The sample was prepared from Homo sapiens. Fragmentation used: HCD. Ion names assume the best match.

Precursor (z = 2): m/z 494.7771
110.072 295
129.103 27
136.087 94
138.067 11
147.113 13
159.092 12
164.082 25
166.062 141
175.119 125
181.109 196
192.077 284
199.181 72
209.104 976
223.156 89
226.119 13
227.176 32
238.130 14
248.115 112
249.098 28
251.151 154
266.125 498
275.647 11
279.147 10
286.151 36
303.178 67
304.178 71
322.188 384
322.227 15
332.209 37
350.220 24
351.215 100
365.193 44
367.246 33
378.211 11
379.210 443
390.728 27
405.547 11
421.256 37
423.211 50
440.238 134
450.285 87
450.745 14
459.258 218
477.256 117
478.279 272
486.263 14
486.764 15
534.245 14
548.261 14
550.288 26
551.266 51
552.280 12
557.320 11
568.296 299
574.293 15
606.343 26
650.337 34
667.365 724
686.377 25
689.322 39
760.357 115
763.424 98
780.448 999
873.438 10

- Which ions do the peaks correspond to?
  y1+ +R 175.12
y2+ +Q 303.18
y3+ +H 440.24
y4+ +Q 568.30
y5+ +V 667.37
y6+ +L 780.45
y6++ 390.73
y7++ +H 459.26
b2+ +AH 209.10
b3+ +L 322.19
b4+ +V 421.26
b6+ +QH 686.38
y2-NH3+ 286.15
y3-NH3+ 423.21
y4-H2O+ 550.29
y4-NH3+ 551.27
y5-NH3+ 650.34
y6-NH3+ 763.42
y7-NH3++ 450.75
b3-H2O+ 304.18
a2+ 181.11
precursor-NH3++ 486.26
int. HL-CO 223.16
int. QH-CO 238.13
int. HL 251.15
int. QH 266.13
int. HLV 350.22
int. VQH 365.19
int. HLVQ 478.28
Imm-H 110.07
precursor-NH3++ M+1 486.76

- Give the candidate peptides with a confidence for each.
  AHLVQHQR [near certain, 99%]

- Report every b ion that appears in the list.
  b2, b3, b4 and b6.

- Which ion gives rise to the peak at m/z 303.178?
  Assignment for m/z 303.178: y2+, i.e. the last 2 residues (QR), charge 1+.

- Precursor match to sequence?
  Calculated m/z: 494.7754; error: +3.4 ppm.